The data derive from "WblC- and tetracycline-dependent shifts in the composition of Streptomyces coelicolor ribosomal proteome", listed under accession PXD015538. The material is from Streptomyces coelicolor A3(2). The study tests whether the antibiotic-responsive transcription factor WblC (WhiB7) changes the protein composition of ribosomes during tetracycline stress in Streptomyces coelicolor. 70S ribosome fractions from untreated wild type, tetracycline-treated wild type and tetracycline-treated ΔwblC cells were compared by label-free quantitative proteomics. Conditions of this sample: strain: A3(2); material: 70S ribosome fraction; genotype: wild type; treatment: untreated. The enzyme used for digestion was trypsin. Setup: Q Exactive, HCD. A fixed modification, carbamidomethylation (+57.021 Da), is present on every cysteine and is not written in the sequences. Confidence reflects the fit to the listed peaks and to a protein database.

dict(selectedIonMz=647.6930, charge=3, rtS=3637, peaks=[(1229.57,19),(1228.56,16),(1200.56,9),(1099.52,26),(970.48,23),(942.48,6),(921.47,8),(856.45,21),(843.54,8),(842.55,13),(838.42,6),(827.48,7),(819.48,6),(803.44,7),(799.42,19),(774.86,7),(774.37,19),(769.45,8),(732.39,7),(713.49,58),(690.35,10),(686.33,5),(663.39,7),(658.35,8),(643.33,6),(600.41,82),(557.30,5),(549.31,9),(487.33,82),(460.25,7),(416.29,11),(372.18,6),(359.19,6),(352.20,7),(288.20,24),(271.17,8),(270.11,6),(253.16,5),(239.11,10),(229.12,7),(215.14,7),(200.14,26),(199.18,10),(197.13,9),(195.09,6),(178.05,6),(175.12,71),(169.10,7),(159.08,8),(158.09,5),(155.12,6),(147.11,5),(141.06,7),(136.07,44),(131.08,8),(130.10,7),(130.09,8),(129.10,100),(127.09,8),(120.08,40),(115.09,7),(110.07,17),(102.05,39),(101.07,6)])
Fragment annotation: 175.12 (y1); 288.20 (y2); 416.29 (y3); 487.33 (y4); 600.41 (y5); 713.49 (y6); 827.48 (y14++); 159.08 (b2); 557.30 (b5); 799.42 (b7); 856.45 (b8); 970.48 (b9); 1099.52 (b10); 1228.56 (b11); 158.09 (y1-NH3); 271.17 (y2-NH3); 200.14 (y3-NH3++); 141.06 (b2-H2O); 270.11 (b3-H2O); 131.08 (a2); 102.05 (Imm-E); 1229.57 (b11 iso1)
Top candidate: ASELRELGNEELLAKLR
Confidence: 0.99
Lower-ranked matches: -
Formula: C83H145N25O28; Precursor mass error: -6.1 ppm; Explained intensity: 54%; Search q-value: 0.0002; Species: Streptomyces coelicolor; Order taken from the database: A1-S2, L4-R5, E6-L7